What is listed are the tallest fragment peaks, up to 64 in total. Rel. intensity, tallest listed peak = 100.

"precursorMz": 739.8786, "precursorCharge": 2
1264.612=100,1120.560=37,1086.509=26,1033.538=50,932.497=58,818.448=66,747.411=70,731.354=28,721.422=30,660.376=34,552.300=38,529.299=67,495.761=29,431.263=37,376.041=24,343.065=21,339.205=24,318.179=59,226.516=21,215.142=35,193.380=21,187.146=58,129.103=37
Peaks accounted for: 318.18 y3 +GNK | 431.26 y4 +L | 660.38 y7 +GTA | 747.41 y8 +S | 818.45 y9 +A | 932.50 y10 +N | 1033.54 y11 +T | 1120.56 y12 +S | 1264.61 y14 +GS | 215.14 b2 +LT | 129.10 y1-H2O | 187.15 a2 | 731.35 p-NH3(2+)
Possible identities:
- LTGSSTNASGTALGNK | near certain
PTMs: none
Calculated monoisotopic mass: 1477.7372 Da
Precursor error: +3.6 ppm
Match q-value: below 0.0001
Protein match: Spore cortex-lytic enzyme (DEACI_0390, A0A8S0VVL5)
Residues: 96-111
Protein's organism: Acididesulfobacillus acetoxydans

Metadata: Organism(s): Acididesulfobacillus acetoxydans. The sample: strain: DSM 29876; material: cells; medium: anoxic basal medium with glycerol and yeast extract; time: mid-exponential phase; treatment: sulfate as electron acceptor (20 mM sulfate). The proteins were cleaved with trypsin. Which instrument and fragmentation? Orbitrap Exploris 480 and HCD.